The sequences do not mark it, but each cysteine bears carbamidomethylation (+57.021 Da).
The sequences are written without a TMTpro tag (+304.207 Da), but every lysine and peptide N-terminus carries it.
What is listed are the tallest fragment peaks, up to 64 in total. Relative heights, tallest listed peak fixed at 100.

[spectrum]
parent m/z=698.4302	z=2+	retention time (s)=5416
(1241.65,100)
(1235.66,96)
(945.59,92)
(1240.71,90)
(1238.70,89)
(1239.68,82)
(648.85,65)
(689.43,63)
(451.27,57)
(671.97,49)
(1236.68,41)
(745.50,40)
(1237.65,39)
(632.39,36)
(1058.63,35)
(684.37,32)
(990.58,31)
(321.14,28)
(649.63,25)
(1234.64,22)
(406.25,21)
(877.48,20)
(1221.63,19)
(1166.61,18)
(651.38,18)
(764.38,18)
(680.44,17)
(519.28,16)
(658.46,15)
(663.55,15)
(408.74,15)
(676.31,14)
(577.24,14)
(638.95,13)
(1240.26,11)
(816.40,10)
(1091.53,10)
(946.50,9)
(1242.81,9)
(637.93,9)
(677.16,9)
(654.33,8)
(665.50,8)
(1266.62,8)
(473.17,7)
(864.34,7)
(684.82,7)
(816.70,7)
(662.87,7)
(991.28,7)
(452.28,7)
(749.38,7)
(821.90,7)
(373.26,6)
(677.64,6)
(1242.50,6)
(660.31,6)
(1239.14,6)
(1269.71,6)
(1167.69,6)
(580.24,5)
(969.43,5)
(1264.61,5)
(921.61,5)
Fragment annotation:
  321.14 y2-NH3+
  406.25 b1+
  451.27 y3+
  452.28 y3+ isotope
  519.28 b2+
  580.24 y4+
  632.39 b3+
  651.38 y5+
  689.43 parent-H2O++
  745.50 b4+
  764.38 y6+
  816.40 b5+
  877.48 y7+
  945.59 b6+
  946.50 b6+ isotope
  990.58 y8+
  1058.63 b7+
  1221.63 b8+
Putative peptide: TLLLAEIYR
Probability: 99%
Lower-ranked matches: none
PTMs: only the fixed ones
Monoisotopic mass: 1394.8458 Da
Error: +0.0 ppm
Share of listed intensity explained: 34%
Cleavages seen: 8 of 8
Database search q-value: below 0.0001
Protein's organism: Streptomyces formicae
Precursor neutral mass: 1394.846 Da
Order taken from the database: none

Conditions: Organism: Streptomyces formicae. Sample conditions: material: whole-cell biomass; medium: SFM agar; time: 5 days growth. Protease: trypsin. Recorded with CID fragmentation (instrument: Orbitrap Eclipse). Expect fragment mass errors of up to 0.5 m/z.